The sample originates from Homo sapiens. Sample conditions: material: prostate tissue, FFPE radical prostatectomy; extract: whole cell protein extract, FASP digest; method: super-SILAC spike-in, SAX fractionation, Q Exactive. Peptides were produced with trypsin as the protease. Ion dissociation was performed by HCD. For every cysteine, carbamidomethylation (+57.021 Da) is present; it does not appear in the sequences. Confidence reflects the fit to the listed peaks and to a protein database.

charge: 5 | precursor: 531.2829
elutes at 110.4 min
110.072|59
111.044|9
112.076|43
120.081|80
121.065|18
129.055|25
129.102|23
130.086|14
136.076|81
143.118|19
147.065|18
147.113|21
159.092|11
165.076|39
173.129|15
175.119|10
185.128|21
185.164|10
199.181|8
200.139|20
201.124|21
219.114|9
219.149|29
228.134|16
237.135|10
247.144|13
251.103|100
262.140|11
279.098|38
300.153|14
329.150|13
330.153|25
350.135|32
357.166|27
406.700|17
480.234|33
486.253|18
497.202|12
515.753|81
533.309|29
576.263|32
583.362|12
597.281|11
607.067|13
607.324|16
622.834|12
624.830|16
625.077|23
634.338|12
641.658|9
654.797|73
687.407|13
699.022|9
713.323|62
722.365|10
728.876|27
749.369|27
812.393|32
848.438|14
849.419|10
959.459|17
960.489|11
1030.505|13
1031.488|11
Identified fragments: imm H = 110.072 | imm F = 120.081 | y1-H2O = 129.102 | y1-NH3 = 130.086 | imm Y = 136.076 | a1 = 143.118 | y1 = 147.113 | y2 = 262.140 | y13 3+ = 486.253 | b5 = 583.362 | y11 2+ = 622.834 | y17 3+ = 641.658 | y6 = 687.407 | b19 3+ = 722.365 | y13 2+ = 728.876 | b15-H2O 2+ = 849.419
Best match: [+42.0106]-KAVKNFTEVHPDYGSHIQALLDK [85%] / none of these [15%]
Modified residues: acetylation on the N-terminus
Monoisotopic mass: 2651.3708 Da
Precursor error: +2.8 ppm
Observed mass: 2651.378 Da